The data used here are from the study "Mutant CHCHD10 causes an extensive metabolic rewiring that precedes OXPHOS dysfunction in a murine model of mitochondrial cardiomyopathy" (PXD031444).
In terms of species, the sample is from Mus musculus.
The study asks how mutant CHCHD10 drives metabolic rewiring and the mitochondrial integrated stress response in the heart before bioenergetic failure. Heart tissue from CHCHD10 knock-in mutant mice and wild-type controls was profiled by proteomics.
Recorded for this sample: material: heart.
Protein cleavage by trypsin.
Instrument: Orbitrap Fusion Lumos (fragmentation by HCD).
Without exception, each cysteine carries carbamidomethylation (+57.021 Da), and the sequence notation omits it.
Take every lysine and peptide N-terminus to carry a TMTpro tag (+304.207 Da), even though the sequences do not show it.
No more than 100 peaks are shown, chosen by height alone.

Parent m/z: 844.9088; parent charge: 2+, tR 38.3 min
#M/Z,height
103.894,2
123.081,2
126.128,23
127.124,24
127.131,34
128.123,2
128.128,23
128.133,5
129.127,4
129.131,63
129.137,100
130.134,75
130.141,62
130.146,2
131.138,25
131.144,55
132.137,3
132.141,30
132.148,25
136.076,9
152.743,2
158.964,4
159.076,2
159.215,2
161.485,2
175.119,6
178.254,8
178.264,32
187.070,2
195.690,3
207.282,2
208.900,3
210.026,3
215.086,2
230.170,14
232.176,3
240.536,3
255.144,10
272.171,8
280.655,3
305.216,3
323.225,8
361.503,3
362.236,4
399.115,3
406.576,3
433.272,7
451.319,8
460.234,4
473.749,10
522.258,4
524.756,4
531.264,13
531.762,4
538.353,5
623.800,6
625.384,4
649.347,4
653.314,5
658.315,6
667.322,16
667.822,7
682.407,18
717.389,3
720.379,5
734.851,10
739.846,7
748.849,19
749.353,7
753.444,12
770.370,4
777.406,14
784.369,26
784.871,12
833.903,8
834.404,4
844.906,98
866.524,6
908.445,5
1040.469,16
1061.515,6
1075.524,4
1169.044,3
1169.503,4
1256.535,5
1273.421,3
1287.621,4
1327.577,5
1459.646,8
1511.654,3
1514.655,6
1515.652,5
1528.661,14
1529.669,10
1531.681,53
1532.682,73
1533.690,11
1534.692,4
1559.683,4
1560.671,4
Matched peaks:
129.137  tag reporter
844.906  parent(2+)
130.134  tag reporter
129.131  tag reporter
130.141  tag reporter
131.144  tag reporter
127.131  tag reporter
132.141  tag reporter
131.138  tag reporter
132.148  tag reporter
127.124  tag reporter
128.128  tag reporter
126.128  tag reporter
1040.469  y10
777.406  b6
255.144  y2-NH3
136.076  imm Y
272.171  y2
433.272  b2
175.119  y1
128.133  tag reporter
908.445  b7
1256.535  y12
1327.577  y13
720.379  b5
362.236  b1
129.127  tag reporter
649.347  b4
1169.503  y11
460.234  y4
305.216  intact tag
132.137  tag reporter
128.123  tag reporter
130.146  tag reporter
Proposed sequence: GASQ[+0.9840]AGMTGYGMPR (prob. 99%)
Modifications: deamidation on Q4 | Observed mass: 1687.803 Da